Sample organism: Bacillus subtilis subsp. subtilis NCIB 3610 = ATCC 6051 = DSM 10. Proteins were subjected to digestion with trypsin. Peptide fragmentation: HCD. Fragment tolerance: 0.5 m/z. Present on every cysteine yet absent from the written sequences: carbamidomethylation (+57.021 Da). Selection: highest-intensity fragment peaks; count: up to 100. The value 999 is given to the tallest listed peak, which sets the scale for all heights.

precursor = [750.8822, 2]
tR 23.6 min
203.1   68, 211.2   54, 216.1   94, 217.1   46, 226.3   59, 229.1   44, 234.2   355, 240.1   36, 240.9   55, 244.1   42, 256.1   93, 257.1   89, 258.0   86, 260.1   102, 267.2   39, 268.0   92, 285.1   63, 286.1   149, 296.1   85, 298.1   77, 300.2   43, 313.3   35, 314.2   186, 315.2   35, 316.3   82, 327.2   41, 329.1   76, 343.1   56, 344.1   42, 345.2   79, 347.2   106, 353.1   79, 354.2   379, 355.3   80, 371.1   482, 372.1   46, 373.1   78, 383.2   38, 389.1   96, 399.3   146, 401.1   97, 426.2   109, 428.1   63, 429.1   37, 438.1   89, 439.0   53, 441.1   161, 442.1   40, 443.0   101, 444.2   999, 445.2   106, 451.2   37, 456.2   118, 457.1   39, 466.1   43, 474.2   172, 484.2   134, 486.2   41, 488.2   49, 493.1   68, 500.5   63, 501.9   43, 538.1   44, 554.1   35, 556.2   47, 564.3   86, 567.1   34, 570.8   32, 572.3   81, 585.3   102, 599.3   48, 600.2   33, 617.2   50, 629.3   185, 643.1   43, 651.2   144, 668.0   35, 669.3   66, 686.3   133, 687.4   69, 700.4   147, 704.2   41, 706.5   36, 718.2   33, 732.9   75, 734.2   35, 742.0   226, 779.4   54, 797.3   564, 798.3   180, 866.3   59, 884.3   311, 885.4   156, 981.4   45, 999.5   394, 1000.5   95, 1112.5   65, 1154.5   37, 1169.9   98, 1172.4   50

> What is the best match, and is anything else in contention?
ESDGLDSPAGKPLSK 99%

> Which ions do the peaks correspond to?
234.2 = y(2); 347.2 = y(3); 444.2 = y(4); 572.3 = y(5); 629.3 = y(6); 700.4 = y(7); 797.3 = y(8); 399.3 = y(8)++; 884.3 = y(9); 443.0 = y(9)++; 999.5 = y(10); 1112.5 = y(11); 585.3 = y(12)++; 389.1 = b(4); 617.2 = b(6); 704.2 = b(7); 1154.5 = b(12); 216.1 = y(2)-H2O; 329.1 = y(3)-H2O; 426.2 = y(4)-H2O; 779.4 = y(8)-H2O; 981.4 = y(10)-H2O; 314.2 = b(3)-H2O; 371.1 = b(4)-H2O; 484.2 = b(5)-H2O; 599.3 = b(6)-H2O; 474.2 = a(5); 686.3 = b(7)-H2O or y(14)++; 742.0 = precursor-H2O++; 372.1 = b(4)-H2O iso1; 445.2 = y(4) iso1; 798.3 = y(8) iso1; 885.4 = y(9) iso1; 1000.5 = y(10) iso1

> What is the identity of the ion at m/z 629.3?
It is y(6) at m/z 629.3: the last 6 residues (GKPLSK), charge 1+.